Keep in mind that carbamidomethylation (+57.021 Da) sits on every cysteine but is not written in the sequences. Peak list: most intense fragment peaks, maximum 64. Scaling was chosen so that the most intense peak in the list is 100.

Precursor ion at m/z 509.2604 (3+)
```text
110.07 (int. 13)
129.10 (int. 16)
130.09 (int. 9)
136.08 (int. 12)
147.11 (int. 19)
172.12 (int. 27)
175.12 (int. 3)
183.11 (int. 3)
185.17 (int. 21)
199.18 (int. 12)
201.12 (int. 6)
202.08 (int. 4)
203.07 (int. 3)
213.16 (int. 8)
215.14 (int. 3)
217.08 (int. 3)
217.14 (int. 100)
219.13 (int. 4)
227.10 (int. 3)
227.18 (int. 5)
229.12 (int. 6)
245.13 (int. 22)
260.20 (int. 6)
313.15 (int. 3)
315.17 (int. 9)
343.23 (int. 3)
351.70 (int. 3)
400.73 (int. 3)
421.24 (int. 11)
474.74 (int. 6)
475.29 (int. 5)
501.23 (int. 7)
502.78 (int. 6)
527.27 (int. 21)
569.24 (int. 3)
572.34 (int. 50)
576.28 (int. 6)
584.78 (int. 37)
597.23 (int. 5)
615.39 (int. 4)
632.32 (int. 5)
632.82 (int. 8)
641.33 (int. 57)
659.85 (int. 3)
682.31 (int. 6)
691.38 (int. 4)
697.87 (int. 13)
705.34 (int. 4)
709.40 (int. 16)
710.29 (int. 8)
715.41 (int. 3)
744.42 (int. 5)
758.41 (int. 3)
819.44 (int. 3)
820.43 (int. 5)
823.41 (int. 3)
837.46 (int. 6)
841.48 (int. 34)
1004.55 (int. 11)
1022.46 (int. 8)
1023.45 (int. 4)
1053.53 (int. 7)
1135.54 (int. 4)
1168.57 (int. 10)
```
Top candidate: MLLDSEQHPSQLK 99%
PTMs: none; Calculated mass: 1524.7606 Da; Precursor mass error: -0.8 ppm; Intensity explained: 64%; Bonds covered: 9 of 12; Protein's organism: Mus musculus; Order not fixed by the main ion series: S5-E6, P9-Q11
Ion assignments: y1 = 147.11, y2 = 260.20, y5 = 572.34, y6 = 709.40, y7 = 837.46, y9 = 1053.53, y9 2+ = 527.27, y10 = 1168.57, y10 2+ = 584.78, y11 2+ = 641.33, y12 2+ = 697.87, b2 = 245.13, y1-H2O = 129.10, y1-NH3 = 130.09, y6-H2O = 691.38, y7-NH3 = 820.43, y11-H2O 2+ = 632.32, y11-NH3 2+ = 632.82, a2 = 217.14, int. LL-CO = 199.18, int. LD-CO = 201.12, int. DS = 203.07, int. SE = 217.08, int. LL = 227.18, int. LD = 229.12, int. PSQ = 313.15, H immonium = 110.07

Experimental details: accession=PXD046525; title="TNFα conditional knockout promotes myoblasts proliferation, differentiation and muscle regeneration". The biological source of the sample is Mus musculus. Conditions of this sample: material: primary myoblasts; genotype: floxed control (Tnf flox); time: 2 days differentiation; extract: cytoplasmic protein fraction. Protease for the digest: trypsin. MS/MS on Orbitrap Exploris 480, fragmentation by HCD.